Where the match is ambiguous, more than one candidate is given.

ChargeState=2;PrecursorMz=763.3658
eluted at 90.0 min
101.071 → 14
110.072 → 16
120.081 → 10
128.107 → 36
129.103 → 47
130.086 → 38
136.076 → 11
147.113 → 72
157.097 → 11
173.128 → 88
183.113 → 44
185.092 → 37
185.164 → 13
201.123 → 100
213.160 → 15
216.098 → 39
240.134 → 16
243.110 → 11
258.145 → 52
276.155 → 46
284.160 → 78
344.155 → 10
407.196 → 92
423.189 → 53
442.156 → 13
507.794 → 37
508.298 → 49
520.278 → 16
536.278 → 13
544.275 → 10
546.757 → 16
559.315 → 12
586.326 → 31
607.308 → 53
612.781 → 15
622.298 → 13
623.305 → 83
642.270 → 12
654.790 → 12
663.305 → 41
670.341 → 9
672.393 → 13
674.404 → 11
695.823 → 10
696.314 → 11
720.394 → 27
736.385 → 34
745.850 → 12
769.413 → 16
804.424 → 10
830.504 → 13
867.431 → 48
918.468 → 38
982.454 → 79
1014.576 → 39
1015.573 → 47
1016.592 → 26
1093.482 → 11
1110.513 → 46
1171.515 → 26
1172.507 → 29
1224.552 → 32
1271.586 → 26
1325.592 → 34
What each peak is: 147.113 (y1 +K), 276.155 (y2 +E), 407.196 (y3 +M), 520.278 (y4 +I), 607.308 (y5 +S), 720.394 (y6 +L), 867.431 (y7 +M(ox)), 982.454 (y8 +D), 1110.513 (y9 +Q), 1224.552 (y10 +N), 612.781 (y10 2+), 1325.592 (y11 +T), 663.305 (y11 2+), 201.123 (b2 +VT), 544.275 (b5 +TNQ), 129.103 (y1-H2O), 130.086 (y1-NH3), 258.145 (y2-H2O), 1093.482 (y9-NH3), 546.757 (y9-H2O 2+), 654.790 (y11-NH3 2+), 183.113 (b2-H2O), 284.160 (b3-H2O), 642.270 (b6-NH3), 173.128 (a2), 216.098 (TN internal), 243.110 (NQ internal), 344.155 (TNQ internal), 101.071 (immonium Q)
Top candidate: VTTNQDM(ox)LSIMEK (80%) / VTTNQDMLSIM(ox)EK (20%)
Measured neutral mass: 1524.717 Da

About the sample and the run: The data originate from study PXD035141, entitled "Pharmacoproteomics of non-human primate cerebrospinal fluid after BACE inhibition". The sample was prepared from Macaca mulatta. The sample: material: cerebrospinal fluid. Digest: trypsin. The instrument in this experiment was Q Exactive; ions were fragmented by HCD.